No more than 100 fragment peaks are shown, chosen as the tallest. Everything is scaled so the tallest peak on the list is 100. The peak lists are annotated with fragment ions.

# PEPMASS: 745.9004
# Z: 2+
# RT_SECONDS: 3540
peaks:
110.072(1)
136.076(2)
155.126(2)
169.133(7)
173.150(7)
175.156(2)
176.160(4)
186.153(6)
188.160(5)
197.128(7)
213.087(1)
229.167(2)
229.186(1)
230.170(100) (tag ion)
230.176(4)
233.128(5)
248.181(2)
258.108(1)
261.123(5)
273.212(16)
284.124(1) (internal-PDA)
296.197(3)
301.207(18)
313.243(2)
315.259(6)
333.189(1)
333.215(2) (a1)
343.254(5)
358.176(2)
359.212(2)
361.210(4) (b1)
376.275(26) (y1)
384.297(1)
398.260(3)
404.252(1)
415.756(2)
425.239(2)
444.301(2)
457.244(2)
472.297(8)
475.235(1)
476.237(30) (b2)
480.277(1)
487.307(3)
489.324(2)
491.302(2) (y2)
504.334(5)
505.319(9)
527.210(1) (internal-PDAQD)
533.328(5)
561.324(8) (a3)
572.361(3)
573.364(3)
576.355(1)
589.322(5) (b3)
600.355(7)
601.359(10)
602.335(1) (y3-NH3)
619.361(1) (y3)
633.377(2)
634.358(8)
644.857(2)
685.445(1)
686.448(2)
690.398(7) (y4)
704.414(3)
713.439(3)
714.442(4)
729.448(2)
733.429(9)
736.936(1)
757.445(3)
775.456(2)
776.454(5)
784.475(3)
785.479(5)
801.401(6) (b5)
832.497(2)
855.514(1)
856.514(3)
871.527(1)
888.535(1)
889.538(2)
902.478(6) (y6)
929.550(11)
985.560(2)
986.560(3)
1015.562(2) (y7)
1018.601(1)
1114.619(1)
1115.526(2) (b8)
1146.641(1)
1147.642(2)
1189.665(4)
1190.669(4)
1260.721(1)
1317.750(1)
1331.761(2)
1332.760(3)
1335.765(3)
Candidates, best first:
1. [+229.1629]-MDLPDAQDK[+229.1629] (very high, 99%)
PTMs: a TMT 6/10/11-plex tag on the N-terminus and a TMT 6/10/11-plex tag on K9 | Calculated mass: 1489.7852 Da | Error: +0.7 ppm | Matched intensity: 41% | Bonds covered: 7 of 8 | Taxon: Homo sapiens | Residues whose order the peaks leave open: P4-D5
Further peaks fit a co-eluting peptide: [+229.1629]-LEQIAAEQK[+229.1629], 2+, precursor 744.45. Ions: b2 at 472.297, y2 at 504.334, b3 at 600.355, y3 at 633.377, y4 at 704.414, b4 at 713.439, y5 at 775.456, b5 at 784.475, b6 at 855.514, y6 at 888.535

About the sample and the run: The sample was obtained from Homo sapiens. Experimental condition: run type: fraction series; material: cells; fraction: 3. Digestion of the proteins employed trypsin. Tandem mass spectra were obtained on Q Exactive HF by means of HCD fragmentation.